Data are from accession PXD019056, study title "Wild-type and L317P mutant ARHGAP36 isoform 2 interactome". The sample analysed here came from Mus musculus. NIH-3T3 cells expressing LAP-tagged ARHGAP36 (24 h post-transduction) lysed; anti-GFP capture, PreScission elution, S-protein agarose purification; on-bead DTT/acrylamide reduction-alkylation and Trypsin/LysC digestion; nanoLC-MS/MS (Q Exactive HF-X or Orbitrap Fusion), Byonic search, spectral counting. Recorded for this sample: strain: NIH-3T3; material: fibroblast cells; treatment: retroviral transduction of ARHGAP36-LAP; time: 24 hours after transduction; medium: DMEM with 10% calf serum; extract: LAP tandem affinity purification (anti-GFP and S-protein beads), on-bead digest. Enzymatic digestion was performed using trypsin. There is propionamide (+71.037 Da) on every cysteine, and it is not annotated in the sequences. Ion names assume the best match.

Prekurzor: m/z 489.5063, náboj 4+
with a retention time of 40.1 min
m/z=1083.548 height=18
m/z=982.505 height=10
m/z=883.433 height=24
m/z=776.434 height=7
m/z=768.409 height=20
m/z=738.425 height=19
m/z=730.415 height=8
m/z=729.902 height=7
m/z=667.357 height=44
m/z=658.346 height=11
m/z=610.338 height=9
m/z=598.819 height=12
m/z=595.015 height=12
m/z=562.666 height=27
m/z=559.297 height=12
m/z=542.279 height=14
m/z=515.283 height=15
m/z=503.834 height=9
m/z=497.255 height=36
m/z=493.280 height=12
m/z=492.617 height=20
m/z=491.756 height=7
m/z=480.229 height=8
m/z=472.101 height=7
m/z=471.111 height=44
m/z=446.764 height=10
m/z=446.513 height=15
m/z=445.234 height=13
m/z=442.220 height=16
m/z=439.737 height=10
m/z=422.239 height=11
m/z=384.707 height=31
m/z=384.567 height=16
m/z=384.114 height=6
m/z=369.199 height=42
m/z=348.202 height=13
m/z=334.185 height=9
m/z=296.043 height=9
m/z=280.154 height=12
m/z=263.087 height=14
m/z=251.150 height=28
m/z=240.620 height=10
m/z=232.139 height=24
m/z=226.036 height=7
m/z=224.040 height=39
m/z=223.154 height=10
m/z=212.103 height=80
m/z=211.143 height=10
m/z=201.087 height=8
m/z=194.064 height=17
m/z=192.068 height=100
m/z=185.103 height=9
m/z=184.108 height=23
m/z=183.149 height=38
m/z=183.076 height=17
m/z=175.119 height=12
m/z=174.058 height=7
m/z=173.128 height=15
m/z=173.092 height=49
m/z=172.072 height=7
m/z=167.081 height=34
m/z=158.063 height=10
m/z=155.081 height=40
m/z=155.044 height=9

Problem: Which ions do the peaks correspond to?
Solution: 175.119 y1 +R; 232.139 y2 +G; 369.199 y3 +H; 185.103 y3^2; 497.255 y4 +Q; 610.338 y5 +L; 667.357 y6 +G; 334.185 y6^2; 768.409 y7 +T; 384.707 y7^2; 883.433 y8 +D; 442.220 y8^2; 982.505 y9 +V; 491.756 y9^2; 1083.548 y10 +T; 542.279 y10^2; 598.819 y11^2 +L; 445.234 y12^3 +H; 515.283 y14^3 +PI; 201.087 b2 +EA; 480.229 y4-NH3; 240.620 y4-NH3^2; 658.346 y12-H2O^2; 183.076 b2-H2O; 173.092 a2; 348.202 int. PIH; 422.239 int. PNPI; 559.297 int. PNPIH

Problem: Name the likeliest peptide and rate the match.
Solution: EAPNPIHLTVDTGLQHGR, probability 99%

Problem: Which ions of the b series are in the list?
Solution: b2.

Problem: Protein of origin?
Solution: Eukaryotic translation initiation factor 3 subunit F (Eif3f, Q9DCH4), residues 197 to 214.

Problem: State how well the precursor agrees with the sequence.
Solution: The theoretical m/z is 489.5078, which gives an error of -3.1 ppm.

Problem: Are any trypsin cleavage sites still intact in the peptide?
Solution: Zero.